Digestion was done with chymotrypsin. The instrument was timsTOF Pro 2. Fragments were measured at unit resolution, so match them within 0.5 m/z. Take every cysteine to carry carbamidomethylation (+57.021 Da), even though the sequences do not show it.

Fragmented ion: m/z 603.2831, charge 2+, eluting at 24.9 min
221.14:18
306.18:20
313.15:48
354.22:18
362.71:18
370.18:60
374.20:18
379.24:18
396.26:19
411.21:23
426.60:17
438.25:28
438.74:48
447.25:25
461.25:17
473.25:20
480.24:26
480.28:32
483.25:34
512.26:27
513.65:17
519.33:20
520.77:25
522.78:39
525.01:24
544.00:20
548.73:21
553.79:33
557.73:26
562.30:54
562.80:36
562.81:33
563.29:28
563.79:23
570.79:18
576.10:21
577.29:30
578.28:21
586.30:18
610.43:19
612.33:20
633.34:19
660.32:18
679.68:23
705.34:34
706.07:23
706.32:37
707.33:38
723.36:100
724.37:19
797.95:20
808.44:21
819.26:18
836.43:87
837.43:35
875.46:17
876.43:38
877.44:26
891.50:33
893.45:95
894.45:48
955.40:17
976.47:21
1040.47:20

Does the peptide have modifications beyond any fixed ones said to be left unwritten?
Yes, the peptide carries oxidation on M9.

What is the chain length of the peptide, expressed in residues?
A total of 10 residues.

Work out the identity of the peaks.
y2 at 313.15; y3 at 370.18; y4 at 483.25; b3 at 379.24; b4 at 480.28; b6 at 723.36; b7 at 836.43; b8 at 893.45; b9 at 1040.47; b5-H2O at 577.29; b6-H2O at 705.34; b6-NH3 at 706.32; b8-H2O at 875.46; b8-NH3 at 876.43; a7 at 808.44; b6 13C at 724.37; b7 13C at 837.43; b8-NH3 13C at 877.44; b8 13C at 894.45

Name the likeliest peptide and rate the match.
QHITDQIGM[Oxidation]F (prob. 99%)

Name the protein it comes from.
Aspartate aminotransferase, mitochondrial (GOT2, P00505), residues 372 to 381.

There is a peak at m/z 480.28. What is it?
Identity of m/z 480.28: b4 - the first 4 residues (QHIT), charge 1+.

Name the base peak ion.
That peak, m/z 723.36, is b6: the first 6 residues (QHITDQ), charge 1+.